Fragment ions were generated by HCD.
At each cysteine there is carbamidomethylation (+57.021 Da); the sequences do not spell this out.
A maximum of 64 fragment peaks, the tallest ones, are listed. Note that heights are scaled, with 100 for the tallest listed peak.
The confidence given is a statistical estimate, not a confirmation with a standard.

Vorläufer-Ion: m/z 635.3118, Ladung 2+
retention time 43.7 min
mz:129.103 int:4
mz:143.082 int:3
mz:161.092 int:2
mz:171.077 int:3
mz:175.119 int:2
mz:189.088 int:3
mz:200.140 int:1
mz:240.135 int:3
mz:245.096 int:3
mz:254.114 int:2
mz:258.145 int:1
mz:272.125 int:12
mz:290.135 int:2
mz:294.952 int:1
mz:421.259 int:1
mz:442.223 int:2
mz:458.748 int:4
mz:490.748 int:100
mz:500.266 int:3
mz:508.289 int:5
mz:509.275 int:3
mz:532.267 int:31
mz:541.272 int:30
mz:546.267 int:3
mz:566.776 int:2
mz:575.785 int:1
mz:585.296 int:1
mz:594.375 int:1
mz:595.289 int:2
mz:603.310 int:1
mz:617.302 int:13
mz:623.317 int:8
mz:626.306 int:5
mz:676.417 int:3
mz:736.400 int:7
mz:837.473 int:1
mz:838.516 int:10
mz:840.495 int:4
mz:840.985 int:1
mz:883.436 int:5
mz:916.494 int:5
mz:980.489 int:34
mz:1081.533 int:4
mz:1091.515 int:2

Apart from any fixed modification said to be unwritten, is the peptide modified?
Yes. Reportable: oxidation on M5.

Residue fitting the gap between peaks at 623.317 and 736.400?
The residue mass of leucine or isoleucine (L/I) is 113.084, which matches the gap of 113.083.

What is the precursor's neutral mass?
The value is 1268.609 Da, the product of (m/z − 1.00728) and 2.

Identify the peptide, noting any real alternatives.
#1 TSTPM[Oxidation]IDSFVR, almost certain

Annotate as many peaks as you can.
- 175.119: y1
- 421.259: y3
- 508.289: y4
- 623.317: y5
- 736.400: y6
- 883.436: y7
- 442.223: y7 2+
- 980.489: y8
- 490.748: y8 2+
- 1081.533: y9
- 541.272: y9 2+
- 189.088: b2
- 290.135: b3
- 916.494: y8-CH4SO
- 458.748: y8-CH4SO 2+
- 509.275: y9-CH4SO 2+
- 532.267: y9-H2O 2+
- 575.785: y10-H2O 2+
- 171.077: b2-H2O
- 272.125: b3-H2O
- 161.092: a2
- 603.310: precursor-CH4SO 2+
- 626.306: precursor-H2O 2+
- 245.096: internal-PM[Oxidation]

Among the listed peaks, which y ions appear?
y1, y3, y4, y5, y6, y7, y8 and y9.

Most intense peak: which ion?
The ion observed at m/z 490.748 is y8 2+. It represents the last 8 residues (PMIDSFVR), charge 2+.

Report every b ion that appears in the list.
b2 and b3.

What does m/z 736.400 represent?
m/z 736.400 is identified as y6, representing the last 6 residues (IDSFVR), charge 1+.